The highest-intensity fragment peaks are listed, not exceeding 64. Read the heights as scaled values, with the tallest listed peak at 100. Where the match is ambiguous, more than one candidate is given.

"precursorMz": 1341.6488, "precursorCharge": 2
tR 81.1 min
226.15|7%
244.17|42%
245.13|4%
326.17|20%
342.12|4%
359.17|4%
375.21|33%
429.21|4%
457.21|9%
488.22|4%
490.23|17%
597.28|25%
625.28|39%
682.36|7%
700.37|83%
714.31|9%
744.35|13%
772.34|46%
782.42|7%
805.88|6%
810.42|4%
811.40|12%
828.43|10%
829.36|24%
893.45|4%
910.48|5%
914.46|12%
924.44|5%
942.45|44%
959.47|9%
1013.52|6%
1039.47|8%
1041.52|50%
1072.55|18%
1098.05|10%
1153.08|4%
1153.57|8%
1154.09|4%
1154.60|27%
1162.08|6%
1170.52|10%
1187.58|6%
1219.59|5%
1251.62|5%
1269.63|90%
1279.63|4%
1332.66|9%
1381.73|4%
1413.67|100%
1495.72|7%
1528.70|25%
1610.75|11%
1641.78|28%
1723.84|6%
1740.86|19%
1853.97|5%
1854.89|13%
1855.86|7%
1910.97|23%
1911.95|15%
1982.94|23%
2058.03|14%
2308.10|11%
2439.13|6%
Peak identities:
244.17	y2 +PK
375.21	y3 +M
490.23	y4 +D
700.37	y6 +PI
828.43	y7 +Q
959.47	y8 +M
1072.55	y9 +L
1187.58	y10 +D
1413.67	y12 +PE
1528.70	y13 +D
1641.78	y14 +L
1740.86	y15 +V
1910.97	y17 +GL
2058.03	y18 +F
1098.05	y19 2+ +H
1162.08	y20 2+ +Q
1219.59	y21 2+ +D
245.13	b2 +IM
488.22	b4 +DQ
625.28	b5 +H
772.34	b6 +F
829.36	b7 +G
942.45	b8 +L
1041.52	b9 +V
1154.60	b10 +L
1269.63	b11 +D
1495.72	b13 +PE
1610.75	b14 +D
805.88	b14 2+
1723.84	b15 +L
1854.89	b16 +M
1982.94	b17 +Q
2308.10	b20 +PID
2439.13	b21 +M
226.15	y2-H2O
682.36	y6-H2O
810.42	y7-H2O
811.40	y7-NH3
1153.57	y20-NH3 2+
924.44	b8-H2O
1251.62	b11-H2O
597.28	a5
744.35	a6
914.46	a8
1013.52	a9
1332.66	precursor-H2O 2+
326.17	int LDP
457.21	int PIDM
714.31	int PEDLMQ
Best hit: IMDQHFGLVLDPEDLMQPIDMPK
Probability correct: 0.99
Modifications: none
Molecular formula: C119H188N28O36S3
Calculated monoisotopic mass: 2681.2903 Da
Explained intensity: 92%
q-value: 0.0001
Protein: SHSP domain-containing protein (PSYICH_LOCUS12577, A0A9P0D5B1)
Protein positions: 24-46
Organism: Psylliodes chrysocephalus
Residues whose order the peaks leave open: I1-M2, P12-E13, P18-I19, P22-K23

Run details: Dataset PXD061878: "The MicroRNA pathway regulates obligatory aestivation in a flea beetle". Species of origin: Psylliodes chrysocephalus. Sample details: material: whole body, adult females (pool of 4). The enzyme used for digestion was trypsin. The peptide ions were fragmented by HCD; the mass spectrometer was Q Exactive.